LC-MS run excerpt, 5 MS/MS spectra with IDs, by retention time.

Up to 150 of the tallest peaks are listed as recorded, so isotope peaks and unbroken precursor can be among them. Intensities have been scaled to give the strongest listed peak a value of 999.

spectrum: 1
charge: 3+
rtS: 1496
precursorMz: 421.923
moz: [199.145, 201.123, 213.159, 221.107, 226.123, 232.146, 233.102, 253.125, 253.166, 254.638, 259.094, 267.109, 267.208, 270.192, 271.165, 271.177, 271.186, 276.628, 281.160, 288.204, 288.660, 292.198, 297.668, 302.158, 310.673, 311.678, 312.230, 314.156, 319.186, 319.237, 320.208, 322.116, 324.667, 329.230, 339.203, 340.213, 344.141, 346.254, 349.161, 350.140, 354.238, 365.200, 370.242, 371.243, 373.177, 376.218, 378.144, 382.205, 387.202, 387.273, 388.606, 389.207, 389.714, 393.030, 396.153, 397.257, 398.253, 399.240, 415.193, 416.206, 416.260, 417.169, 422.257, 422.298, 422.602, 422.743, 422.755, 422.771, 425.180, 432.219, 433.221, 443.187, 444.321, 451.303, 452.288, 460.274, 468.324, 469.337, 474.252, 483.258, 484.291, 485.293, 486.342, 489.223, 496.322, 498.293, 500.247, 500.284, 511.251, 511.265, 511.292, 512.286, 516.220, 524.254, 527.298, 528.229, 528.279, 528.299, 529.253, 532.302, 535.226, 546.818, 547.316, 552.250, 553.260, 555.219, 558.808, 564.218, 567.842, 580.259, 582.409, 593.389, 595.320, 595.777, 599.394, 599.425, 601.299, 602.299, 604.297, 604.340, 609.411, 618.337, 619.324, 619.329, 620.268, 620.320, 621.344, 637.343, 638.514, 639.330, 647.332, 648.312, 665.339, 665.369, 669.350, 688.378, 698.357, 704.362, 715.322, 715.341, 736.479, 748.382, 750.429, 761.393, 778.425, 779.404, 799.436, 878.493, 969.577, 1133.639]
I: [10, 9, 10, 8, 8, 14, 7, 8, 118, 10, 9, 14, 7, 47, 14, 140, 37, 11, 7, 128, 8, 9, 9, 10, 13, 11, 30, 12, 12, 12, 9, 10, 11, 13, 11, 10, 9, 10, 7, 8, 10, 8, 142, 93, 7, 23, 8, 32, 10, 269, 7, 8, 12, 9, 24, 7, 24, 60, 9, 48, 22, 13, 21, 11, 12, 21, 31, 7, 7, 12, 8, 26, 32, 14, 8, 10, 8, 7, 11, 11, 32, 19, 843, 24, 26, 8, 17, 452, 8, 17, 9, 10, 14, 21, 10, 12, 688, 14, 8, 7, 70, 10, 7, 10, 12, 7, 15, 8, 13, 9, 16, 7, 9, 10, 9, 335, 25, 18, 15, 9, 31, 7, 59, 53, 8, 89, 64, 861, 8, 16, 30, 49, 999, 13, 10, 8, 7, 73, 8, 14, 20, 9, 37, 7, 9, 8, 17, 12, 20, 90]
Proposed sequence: LREEHIVVLR 99%
Modifications: none
Molecular formula: C56H98N18O15
What each peak is: 199.145 (internal VV); 213.159 (internal IV); 253.166 (b2-NH3); 259.094 (internal EE); 267.109 (internal EH); 270.192 (b2); 271.177 (y2-NH3); 288.204 (y2); 312.230 (internal IVV); 370.242 (y3-NH3); 378.144 (internal EEH-H2O); 382.205 (b3-NH3); 387.273 (y3); 389.714 (b6++); 396.153 (internal EEH); 399.240 (b3); 415.193 (internal REE); 486.342 (y4); 500.284 (a4); 511.251 (b4-NH3); 528.279 (b4); 552.250 (internal REEH); 599.425 (y5); 637.343 (a5); 647.332 (b5-H2O); 648.312 (b5-NH3); 665.339 (b5); 736.479 (y6); 750.429 (a6); 761.393 (b6-NH3); 778.425 (b6); 1133.639 (y9-NH3)

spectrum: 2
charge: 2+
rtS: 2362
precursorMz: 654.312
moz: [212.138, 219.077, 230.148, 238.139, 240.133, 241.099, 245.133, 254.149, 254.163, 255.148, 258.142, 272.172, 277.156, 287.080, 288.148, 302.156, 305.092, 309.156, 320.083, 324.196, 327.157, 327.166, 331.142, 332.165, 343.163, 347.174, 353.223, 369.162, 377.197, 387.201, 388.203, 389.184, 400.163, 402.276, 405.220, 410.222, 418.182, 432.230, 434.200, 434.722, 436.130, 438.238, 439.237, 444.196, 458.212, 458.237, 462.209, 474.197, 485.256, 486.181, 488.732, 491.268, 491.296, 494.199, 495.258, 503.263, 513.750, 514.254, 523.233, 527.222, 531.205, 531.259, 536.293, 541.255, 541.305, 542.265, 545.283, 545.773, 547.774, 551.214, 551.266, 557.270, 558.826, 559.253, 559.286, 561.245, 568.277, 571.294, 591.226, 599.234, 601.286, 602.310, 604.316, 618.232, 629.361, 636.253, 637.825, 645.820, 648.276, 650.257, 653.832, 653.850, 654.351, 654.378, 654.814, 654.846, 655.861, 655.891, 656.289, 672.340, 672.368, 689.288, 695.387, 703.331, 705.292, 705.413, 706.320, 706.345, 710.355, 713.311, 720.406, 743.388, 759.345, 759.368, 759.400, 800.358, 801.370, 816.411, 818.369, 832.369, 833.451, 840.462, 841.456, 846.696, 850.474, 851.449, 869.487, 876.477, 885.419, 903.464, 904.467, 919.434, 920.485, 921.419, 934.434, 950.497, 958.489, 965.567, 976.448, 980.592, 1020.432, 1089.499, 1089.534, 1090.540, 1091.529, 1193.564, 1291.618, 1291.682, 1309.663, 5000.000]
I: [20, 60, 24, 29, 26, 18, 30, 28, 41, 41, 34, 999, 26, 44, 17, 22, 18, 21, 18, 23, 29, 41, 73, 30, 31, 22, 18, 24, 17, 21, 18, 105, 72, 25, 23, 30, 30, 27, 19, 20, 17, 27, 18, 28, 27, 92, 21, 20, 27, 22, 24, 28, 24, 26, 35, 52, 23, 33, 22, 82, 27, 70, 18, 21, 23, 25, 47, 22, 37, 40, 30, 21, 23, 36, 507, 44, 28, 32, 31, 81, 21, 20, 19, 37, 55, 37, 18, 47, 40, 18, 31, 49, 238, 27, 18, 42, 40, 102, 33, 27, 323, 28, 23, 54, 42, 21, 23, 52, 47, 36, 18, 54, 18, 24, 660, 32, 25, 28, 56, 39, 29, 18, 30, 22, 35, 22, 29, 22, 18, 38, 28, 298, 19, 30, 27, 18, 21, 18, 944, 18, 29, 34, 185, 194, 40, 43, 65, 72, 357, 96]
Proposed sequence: SMLGC[Carbamidomethyl]SITADPR 99%
Modifications: carbamidomethylation on C5
Molecular formula: C52H90N16O19S2
What each peak is: 219.077 (b2); 245.133 (internal ML); 254.163 (y2-H2O); 255.148 (y2-NH3); 272.172 (y2); 287.080 (internal GC[Carbamidomethyl]S-H2O); 302.156 (internal MLG); 305.092 (internal GC[Carbamidomethyl]S); 331.142 (internal LGC[Carbamidomethyl]); 332.165 (b3); 387.201 (y3); 389.184 (b4); 458.237 (y4); 488.732 (y9++); 531.205 (b5-H2O); 542.265 (y5-NH3); 559.286 (y5); 618.232 (b6-H2O); 636.253 (b6); 672.368 (y6); 759.400 (y7); 832.369 (b8-H2O); 919.434 (y8); 921.419 (b9); 976.448 (y9); 1089.534 (y10); 1090.540 (y10 isotope)

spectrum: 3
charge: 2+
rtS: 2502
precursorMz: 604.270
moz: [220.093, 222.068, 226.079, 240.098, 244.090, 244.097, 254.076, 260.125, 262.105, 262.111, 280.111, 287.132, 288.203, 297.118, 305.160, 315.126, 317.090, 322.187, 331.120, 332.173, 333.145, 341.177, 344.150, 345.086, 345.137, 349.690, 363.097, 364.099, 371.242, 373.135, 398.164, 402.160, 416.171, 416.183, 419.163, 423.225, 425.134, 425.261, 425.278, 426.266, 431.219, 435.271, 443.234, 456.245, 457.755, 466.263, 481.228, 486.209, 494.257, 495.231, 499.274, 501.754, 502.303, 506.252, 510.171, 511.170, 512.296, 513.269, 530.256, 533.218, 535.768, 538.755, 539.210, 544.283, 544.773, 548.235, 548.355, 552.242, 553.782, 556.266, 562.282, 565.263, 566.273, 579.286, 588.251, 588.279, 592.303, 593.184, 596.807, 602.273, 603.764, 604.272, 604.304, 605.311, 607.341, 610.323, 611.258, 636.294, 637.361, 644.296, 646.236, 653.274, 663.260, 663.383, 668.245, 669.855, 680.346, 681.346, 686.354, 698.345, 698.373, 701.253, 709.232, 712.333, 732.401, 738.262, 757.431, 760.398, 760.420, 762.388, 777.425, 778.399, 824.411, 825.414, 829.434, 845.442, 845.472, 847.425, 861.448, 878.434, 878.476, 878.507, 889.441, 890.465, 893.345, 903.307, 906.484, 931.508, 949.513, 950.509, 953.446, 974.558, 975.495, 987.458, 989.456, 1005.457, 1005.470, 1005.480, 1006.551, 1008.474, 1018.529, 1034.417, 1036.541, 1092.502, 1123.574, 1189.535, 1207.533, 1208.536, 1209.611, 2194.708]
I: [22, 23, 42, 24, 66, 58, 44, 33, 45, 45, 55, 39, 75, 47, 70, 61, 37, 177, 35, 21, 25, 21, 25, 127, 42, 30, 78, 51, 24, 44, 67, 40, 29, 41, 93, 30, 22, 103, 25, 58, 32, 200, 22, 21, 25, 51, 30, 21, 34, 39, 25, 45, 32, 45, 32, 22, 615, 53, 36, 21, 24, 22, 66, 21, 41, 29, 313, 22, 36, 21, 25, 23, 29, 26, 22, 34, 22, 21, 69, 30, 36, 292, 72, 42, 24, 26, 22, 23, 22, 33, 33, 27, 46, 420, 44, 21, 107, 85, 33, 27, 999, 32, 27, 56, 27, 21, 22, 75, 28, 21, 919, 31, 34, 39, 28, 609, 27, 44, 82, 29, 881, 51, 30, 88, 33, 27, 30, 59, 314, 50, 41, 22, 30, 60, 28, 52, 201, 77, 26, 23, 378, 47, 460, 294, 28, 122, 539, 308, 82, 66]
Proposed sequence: DSC[Carbamidomethyl]FWSHIR 99%
Modifications: carbamidomethylation on C3
Molecular formula: C53H74N16O15S
What each peak is: 288.203 (y2); 341.177 (y5-NH3++); 345.086 (b3-H2O); 349.690 (y5++); 363.097 (b3); 423.225 (y6++); 425.261 (y3); 426.266 (y3 isotope); 510.171 (b4); 511.170 (b4 isotope); 512.296 (y4); 604.272 (prec++); 698.373 (y5); 845.442 (y6); 987.458 (y7-H2O); 1005.470 (y7); 1092.502 (y8); 1207.533 (prec); 1208.536 (prec isotope)

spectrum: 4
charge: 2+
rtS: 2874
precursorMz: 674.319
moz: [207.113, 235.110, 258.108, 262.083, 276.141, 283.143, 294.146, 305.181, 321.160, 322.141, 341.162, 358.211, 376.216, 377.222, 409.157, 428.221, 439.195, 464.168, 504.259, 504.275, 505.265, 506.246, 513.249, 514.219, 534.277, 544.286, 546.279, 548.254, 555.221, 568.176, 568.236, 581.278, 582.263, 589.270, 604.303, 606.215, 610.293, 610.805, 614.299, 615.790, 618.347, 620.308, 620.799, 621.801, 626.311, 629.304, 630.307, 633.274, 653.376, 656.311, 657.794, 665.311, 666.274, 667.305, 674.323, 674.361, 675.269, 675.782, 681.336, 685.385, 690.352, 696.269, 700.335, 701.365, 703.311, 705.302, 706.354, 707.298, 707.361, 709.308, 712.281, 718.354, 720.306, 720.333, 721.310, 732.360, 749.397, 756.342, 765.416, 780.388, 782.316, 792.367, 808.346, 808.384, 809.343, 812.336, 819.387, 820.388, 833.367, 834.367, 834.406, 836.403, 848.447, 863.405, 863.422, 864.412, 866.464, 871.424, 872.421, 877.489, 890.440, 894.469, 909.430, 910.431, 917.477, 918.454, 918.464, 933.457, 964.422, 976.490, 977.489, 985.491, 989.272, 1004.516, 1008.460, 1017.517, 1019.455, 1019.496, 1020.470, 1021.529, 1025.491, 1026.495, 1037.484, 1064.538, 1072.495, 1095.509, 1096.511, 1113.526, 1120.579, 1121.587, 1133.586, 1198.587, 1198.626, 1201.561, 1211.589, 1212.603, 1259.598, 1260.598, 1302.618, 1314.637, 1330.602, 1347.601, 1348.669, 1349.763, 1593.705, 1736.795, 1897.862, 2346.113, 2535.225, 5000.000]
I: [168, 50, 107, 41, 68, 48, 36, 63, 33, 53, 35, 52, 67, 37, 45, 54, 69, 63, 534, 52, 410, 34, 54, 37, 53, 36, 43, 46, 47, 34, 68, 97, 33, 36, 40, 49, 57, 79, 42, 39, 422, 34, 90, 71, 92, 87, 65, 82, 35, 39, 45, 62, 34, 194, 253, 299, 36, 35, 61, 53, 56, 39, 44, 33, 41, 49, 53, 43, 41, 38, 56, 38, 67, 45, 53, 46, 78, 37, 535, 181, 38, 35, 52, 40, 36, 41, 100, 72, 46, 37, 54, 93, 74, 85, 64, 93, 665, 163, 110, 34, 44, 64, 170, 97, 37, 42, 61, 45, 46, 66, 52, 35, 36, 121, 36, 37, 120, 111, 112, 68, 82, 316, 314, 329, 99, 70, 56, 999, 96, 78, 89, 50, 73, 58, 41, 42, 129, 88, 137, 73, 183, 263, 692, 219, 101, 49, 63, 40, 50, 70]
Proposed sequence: SFSC[Carbamidomethyl]TFLEASAK 99%
Modifications: carbamidomethylation on C4
Molecular formula: C59H90N14O20S
What each peak is: 207.113 (a2); 235.110 (b2); 294.146 (a3); 305.181 (y3); 322.141 (b3); 358.211 (y4-H2O); 376.216 (y4); 377.222 (y4 isotope); 409.157 (internal C[Carbamidomethyl]TF); 618.347 (y6); 665.311 (prec-H2O++); 712.281 (b6-H2O); 765.416 (y7); 848.447 (y8-H2O); 866.464 (y8); 1026.495 (y9); 1095.509 (y10-H2O); 1096.511 (y10-H2O isotope); 1113.526 (y10)

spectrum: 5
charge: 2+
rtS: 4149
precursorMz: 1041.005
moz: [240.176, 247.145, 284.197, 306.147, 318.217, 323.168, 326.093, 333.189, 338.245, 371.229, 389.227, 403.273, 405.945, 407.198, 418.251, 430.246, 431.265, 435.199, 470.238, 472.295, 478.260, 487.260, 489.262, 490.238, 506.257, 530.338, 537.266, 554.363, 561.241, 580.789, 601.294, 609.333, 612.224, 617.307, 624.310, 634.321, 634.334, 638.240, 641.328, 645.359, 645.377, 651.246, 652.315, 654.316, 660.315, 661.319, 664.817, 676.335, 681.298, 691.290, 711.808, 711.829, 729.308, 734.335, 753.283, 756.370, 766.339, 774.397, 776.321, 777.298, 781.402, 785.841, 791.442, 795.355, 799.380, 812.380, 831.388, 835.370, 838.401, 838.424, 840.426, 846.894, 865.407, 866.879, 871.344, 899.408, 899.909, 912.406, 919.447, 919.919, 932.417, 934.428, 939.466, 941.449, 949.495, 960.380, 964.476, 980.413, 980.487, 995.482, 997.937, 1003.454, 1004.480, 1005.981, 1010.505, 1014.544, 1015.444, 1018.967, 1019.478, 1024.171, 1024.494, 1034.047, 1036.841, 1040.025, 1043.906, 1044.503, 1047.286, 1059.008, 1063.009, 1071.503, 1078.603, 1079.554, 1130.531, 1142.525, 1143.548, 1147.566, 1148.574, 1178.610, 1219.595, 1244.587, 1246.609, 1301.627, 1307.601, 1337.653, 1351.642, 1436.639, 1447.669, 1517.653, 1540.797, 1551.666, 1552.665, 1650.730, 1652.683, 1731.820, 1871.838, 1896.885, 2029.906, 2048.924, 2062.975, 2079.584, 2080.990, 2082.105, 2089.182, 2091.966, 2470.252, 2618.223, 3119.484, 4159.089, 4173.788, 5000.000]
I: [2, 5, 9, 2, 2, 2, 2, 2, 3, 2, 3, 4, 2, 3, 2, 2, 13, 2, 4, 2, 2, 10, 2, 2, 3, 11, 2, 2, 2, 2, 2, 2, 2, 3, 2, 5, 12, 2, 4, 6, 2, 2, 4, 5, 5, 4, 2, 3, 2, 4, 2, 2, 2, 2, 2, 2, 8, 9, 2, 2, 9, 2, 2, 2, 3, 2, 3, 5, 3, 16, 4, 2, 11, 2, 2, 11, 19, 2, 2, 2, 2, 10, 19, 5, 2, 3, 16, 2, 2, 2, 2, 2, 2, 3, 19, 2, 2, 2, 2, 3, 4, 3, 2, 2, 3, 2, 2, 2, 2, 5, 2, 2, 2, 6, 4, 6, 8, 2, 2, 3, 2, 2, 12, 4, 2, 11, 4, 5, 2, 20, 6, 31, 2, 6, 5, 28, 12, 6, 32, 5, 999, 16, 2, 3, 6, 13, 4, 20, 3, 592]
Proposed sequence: ALVFVDEC[Carbamidomethyl]HATGFFGPTGR 90%
Modifications: carbamidomethylation on C8
Molecular formula: C94H137N25O27S
What each peak is: 284.197 (b3); 333.189 (y3); 403.273 (a4); 430.246 (y4); 431.265 (b4); 470.238 (y9++); 487.260 (y5); 530.338 (b5); 617.307 (y6-NH3); 634.334 (y6); 645.359 (b6); 774.397 (b7); 781.402 (y7); 838.424 (y8); 899.408 (y16++); 899.909 (y16++ isotope); 934.428 (b8); 939.466 (y9); 1010.505 (y10); 1071.503 (b9); 1130.531 (y11-NH3); 1142.525 (b10); 1147.566 (y11); 1148.574 (y11 isotope); 1307.601 (y12); 1436.639 (y13); 1447.669 (b13); 1551.666 (y14); 1552.665 (y14 isotope); 1650.730 (y15); 1896.885 (y17); 2080.990 (prec)

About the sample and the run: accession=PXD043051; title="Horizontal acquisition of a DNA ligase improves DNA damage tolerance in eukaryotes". The sample was taken from Adineta vaga. Protein digestion was performed with trypsin. Instrument = timsTOF Pro.